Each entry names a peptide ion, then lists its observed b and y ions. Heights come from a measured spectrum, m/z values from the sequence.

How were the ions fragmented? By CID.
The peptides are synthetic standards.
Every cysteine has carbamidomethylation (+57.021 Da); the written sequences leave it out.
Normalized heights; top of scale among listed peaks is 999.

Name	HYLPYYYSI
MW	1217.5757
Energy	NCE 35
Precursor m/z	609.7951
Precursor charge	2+
n	m/z	Height	annotation
1	544.248	999	b8++
2	1000.456	759	b7
3	500.732	639	b7++
4	545.261	519	y4
5	837.393	470	b6
6	219.134	270	y2
7	382.197	200	y3
8	674.330	150	b5
9	1087.488	140	b8
10	805.377	100	y6
11	414.214	90	b3
12	419.200	50	b6++
13	301.130	20	b2
14	511.266	10	b4
END

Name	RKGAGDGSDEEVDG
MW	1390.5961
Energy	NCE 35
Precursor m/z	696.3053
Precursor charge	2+
n	m/z	Height	annotation
1	658.789	999	b13++
2	601.276	619	b12++
3	551.742	260	b11++
4	585.310	190	b6
5	844.391	180	b9
6	1102.476	70	b11
7	973.433	60	b10
8	663.247	50	y6
9	807.300	50	y8
10	422.699	30	b9++
11	548.220	30	y5
12	642.332	30	b7
13	729.364	30	b8
14	285.203	20	b2
15	413.262	20	b4
16	470.283	20	b5
17	487.220	20	b10++
18	1201.544	20	b12
19	290.135	10	y3
20	618.255	10	y13++
21	1107.407	10	y12
END

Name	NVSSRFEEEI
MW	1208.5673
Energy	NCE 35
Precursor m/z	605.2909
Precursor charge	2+
n	m/z	Height	annotation
1	539.744	999	b9++
2	996.463	629	y8
3	949.437	240	b8
4	820.395	210	b7
5	1078.480	180	b9
6	214.119	160	b2
7	548.269	140	y9++
8	475.222	90	b8++
9	544.284	90	b5
10	909.431	90	y7
11	666.298	80	y5
12	691.352	80	b6
13	261.145	70	y2
14	390.187	50	y3
15	455.219	40	y7++
16	519.230	40	y4
17	301.151	30	b3
18	498.735	30	y8++
19	822.399	30	y6
20	410.701	20	b7++
21	388.183	10	b4
END

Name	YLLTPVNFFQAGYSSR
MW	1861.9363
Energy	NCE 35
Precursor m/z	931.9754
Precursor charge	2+
n	m/z	Height	annotation
1	1372.664	999	y12
2	687.408	300	b6
3	915.432	240	y8
4	1176.543	190	y10
5	491.286	160	b4
6	737.360	160	y13++
7	640.305	150	y6
8	1473.712	130	y13
9	569.268	120	y5
10	768.363	120	y7
11	1062.500	110	y9
12	349.183	50	y3
13	390.239	50	b3
14	793.902	50	y14++
15	277.155	40	b2
16	512.246	30	y4
17	801.451	30	b7
18	1223.646	30	b10
19	1275.612	30	y11
20	1294.683	30	b11
21	1514.768	30	b13
22	1586.796	30	y14
23	948.519	20	b8
24	1095.587	20	b9
25	850.444	10	y15++
26	1351.704	10	b12
END

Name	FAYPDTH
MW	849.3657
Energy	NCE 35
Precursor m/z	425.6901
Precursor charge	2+
n	m/z	Height	annotation
1	632.267	999	y5
2	469.204	869	y4
3	156.077	559	y1
4	219.113	509	b2
5	382.176	430	b3
6	316.637	270	y5++
7	695.304	170	b6
8	257.124	150	y2
9	594.256	100	b5
10	703.305	80	y6
11	372.151	60	y3
12	479.229	40	b4
13	352.156	30	y6++
14	235.106	20	y4++
END

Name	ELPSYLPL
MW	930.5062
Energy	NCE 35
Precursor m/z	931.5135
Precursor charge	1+
n	m/z	Height	annotation
1	703.366	999	b6
2	689.387	180	y6
3	590.282	80	b5
4	800.419	20	b7
5	342.239	10	y3
END

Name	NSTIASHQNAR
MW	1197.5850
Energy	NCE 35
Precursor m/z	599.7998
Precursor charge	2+
n	m/z	Height	annotation
1	783.386	999	y7
2	712.349	795	y6
3	625.316	409	y5
4	499.262	318	y9++
5	487.251	295	b5
6	488.258	250	y4
7	896.470	227	y8
8	392.196	136	y7++
9	448.738	114	y8++
10	542.778	114	y10++
11	202.082	91	b2
12	356.678	91	y6++
13	360.199	91	y3
14	711.342	91	b7
15	839.401	91	b8
16	1024.481	91	b10
17	512.744	68	b10++
18	997.517	68	y9
19	246.156	45	y2
20	303.130	45	b3
21	953.444	45	b9
22	416.214	23	b4
23	574.283	23	b6
END

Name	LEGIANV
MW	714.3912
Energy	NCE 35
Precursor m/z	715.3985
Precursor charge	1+
n	m/z	Height	annotation
1	484.277	999	b5
2	598.320	851	b6
3	413.239	703	b4
4	473.272	574	y5
5	300.155	500	b3
6	303.166	259	y3
7	243.134	240	b2
8	416.250	92	y4
9	602.314	92	y6
10	232.129	74	y2
END

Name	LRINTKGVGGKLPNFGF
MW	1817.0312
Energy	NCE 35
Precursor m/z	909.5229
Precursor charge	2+
n	m/z	Height	annotation
1	1237.774	999	b12
2	798.473	509	b15++
3	581.272	440	y5
4	826.983	430	b16++
5	726.462	300	b6
6	1124.690	300	b11
7	882.552	220	b8
8	694.356	180	y6
9	724.938	150	b14++
10	879.472	140	y8
11	1092.584	130	y11
12	852.981	120	y16++
13	936.494	120	y9
14	1220.679	120	y12
15	619.391	100	b12++
16	939.573	100	b9
17	562.849	90	b11++
18	783.484	50	b7
19	996.595	50	b10
20	370.176	40	y3
21	598.367	40	b5
22	610.843	40	y12++
23	667.917	40	b13++
24	822.451	40	y7
25	497.319	30	b4
26	774.930	30	y15++
27	1035.562	30	y10
28	484.219	20	y4
29	518.285	20	y10++
30	661.367	20	y13++
31	1321.726	20	y13
32	1435.769	20	y14
33	1548.853	20	y15
34	383.277	10	b3
35	440.240	10	y8++
36	470.290	10	b9++
37	498.801	10	b10++
38	1334.827	10	b13
END

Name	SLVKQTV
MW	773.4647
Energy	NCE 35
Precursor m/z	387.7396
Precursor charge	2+
n	m/z	Height	annotation
1	574.356	999	y5
2	201.123	430	b2
3	475.287	210	y4
4	657.393	210	b6
5	556.345	120	b5
6	300.192	100	b3
7	329.200	50	b6++
8	118.086	30	y1
9	219.134	30	y2
10	287.682	20	y5++
11	344.224	10	y6++
12	347.193	10	y3
END